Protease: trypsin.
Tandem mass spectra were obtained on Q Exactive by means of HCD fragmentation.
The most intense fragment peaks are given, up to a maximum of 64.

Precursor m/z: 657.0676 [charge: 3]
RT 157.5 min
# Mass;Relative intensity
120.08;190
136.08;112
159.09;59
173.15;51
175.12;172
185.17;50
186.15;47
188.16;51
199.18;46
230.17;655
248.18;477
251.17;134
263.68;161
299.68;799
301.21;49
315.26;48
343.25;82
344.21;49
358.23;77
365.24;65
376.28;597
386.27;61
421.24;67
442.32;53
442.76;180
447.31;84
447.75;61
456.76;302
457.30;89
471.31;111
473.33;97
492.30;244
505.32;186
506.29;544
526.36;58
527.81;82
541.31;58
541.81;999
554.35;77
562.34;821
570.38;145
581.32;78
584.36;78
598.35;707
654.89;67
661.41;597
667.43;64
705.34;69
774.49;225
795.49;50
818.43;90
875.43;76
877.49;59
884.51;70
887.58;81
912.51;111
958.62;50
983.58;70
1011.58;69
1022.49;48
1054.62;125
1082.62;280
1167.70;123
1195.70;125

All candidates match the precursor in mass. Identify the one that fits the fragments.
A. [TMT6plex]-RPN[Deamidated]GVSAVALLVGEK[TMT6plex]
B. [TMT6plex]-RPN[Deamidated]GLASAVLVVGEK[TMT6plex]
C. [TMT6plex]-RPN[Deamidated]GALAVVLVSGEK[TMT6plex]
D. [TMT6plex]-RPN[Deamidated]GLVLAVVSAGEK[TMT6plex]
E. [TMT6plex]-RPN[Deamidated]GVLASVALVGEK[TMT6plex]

[TMT6plex]-RPN[Deamidated]GVSAVALLVGEK[TMT6plex] (A). Matches among the b and y ions: 19 for A, 8 for B, 6 for C, 6 for D and 10 for E.

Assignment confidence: 98%
Explained peaks: 541.81 b9++, 562.34 y3, 299.68 b3++, 598.35 b3, 230.17 intact tag, 376.28 y1, 661.41 y4, 506.29 b8++, 456.76 b7++, 1082.62 b9, 774.49 y5, 505.32 y2, 1054.62 a9, 1195.70 b10, 1167.70 a10, 912.51 b7, 887.58 y6, 581.32 b3-NH3, 983.58 a8, 884.51 a7, 1011.58 b8, 654.89 b11++, 421.24 b6++, 447.75 b7-H2O++, 386.27 b1, 958.62 y7